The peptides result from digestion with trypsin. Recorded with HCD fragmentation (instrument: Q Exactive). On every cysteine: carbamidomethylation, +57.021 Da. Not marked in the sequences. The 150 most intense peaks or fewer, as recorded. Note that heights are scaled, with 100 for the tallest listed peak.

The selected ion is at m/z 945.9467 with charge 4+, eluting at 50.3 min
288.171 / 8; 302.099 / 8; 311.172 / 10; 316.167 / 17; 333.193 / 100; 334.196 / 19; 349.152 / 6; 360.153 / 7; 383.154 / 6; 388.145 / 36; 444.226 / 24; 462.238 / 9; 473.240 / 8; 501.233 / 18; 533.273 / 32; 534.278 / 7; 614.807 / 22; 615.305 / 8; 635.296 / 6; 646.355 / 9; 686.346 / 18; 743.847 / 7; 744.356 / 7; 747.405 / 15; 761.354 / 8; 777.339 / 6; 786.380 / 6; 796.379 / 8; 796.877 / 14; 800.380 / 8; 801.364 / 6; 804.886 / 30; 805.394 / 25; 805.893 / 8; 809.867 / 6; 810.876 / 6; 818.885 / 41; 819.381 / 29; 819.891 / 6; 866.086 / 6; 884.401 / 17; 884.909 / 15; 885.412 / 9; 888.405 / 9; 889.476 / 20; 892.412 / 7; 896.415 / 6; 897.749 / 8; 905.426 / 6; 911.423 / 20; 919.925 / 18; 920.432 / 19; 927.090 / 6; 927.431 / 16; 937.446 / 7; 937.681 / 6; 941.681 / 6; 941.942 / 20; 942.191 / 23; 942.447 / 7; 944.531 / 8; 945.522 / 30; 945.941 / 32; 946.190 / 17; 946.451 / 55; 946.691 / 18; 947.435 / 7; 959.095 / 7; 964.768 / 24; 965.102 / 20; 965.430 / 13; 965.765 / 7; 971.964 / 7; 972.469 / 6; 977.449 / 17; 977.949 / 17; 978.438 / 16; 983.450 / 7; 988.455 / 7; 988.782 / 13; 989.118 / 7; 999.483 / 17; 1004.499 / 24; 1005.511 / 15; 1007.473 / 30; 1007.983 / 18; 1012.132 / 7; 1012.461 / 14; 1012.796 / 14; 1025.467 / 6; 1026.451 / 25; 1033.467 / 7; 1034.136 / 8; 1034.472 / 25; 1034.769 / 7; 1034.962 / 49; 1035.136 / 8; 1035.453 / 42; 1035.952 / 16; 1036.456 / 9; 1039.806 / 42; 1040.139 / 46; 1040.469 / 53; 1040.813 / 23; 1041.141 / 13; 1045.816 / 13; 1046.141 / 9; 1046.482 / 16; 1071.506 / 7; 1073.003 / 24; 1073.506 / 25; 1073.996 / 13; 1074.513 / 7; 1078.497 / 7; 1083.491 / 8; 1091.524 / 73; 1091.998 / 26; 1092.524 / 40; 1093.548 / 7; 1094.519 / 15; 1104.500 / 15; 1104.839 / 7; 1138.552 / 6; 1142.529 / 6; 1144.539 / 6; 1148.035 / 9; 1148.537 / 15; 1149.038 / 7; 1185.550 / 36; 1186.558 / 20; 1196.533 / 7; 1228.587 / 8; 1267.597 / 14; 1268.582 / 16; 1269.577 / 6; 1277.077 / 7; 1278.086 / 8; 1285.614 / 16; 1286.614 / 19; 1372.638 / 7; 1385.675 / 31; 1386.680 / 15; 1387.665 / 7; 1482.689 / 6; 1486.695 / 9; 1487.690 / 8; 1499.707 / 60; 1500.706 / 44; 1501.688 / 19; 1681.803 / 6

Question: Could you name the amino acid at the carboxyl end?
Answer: Lysine (K).

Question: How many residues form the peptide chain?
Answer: It contains 35 residues.

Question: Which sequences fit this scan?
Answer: DTGNIGQERVDTVNHMADDLINSGHSDAATIAEWK 99%

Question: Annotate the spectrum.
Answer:
333.193	y2
462.238	y3
533.273	y4
646.355	y5
747.405	y6
889.476	y8
1004.499	y9
1091.524	y10
1228.587	y11
614.807	y11²⁺
1285.614	y12
1372.638	y13
1486.695	y14
743.847	y14²⁺
800.380	y15²⁺
971.964	y18²⁺
1007.473	y19²⁺
1073.003	y20²⁺
761.354	y21³⁺
866.086	y24³⁺
937.446	y26³⁺
388.145	b4
501.233	b5
1185.550	b11
1286.614	b12
1385.675	b13
1499.707	b14
818.885	b15²⁺
884.401	b16²⁺
919.925	b17²⁺
977.449	b18²⁺
1034.962	b19²⁺
1148.035	b21²⁺
1277.077	b24²⁺
964.768	b27³⁺
988.455	b28³⁺
1012.132	b29³⁺
1045.816	b30³⁺
1083.491	b31³⁺
316.167	y2-NH3
444.226	y3-H2O
1267.597	y12-H2O
905.426	y17-H2O²⁺
1268.582	b12-H2O
635.296	b12-NH3²⁺
1482.689	b14-NH3
809.867	b15-H2O²⁺
911.423	b17-NH3²⁺
1026.451	b19-NH3²⁺
1196.533	b22-NH3²⁺
360.153	a4
941.681	p-NH3⁴⁺
945.941	p⁴⁺
302.099	internal-ADD
334.196	y2 M+1
534.278	y4 M+1
615.305	y11²⁺ M+1
744.356	y14²⁺ M+1
819.381	b15²⁺ M+1
884.909	b16²⁺ M+1
885.412	b16²⁺ M+2
920.432	b17²⁺ M+1
946.190	p⁴⁺ M+1
965.102	b27³⁺ M+1
965.430	b27³⁺ M+2
965.765	b27³⁺ M+3
972.469	y18²⁺ M+1
977.949	b18²⁺ M+1
988.782	b28³⁺ M+1
989.118	b28³⁺ M+2
1005.511	y9 M+1
1007.983	y19²⁺ M+1
1012.461	b29³⁺ M+1
1012.796	b29³⁺ M+2
1073.506	y20²⁺ M+1
1092.524	y10 M+1
1148.537	b21²⁺ M+1
1149.038	b21²⁺ M+2
1186.558	b11 M+1
1269.577	b12-H2O M+1
1386.680	b13 M+1
1487.690	y14 M+1
1500.706	b14 M+1

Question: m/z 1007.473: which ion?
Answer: Peak m/z 1007.473 -> y19²⁺: the last 19 residues (ADDLINSGHSDAATIAEWK), charge 2+.

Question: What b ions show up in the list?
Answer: b4, b5, b11, b12, b13, b14, b15, b16, b17, b18, b19, b21, b24, b27, b28, b29, b30 and b31.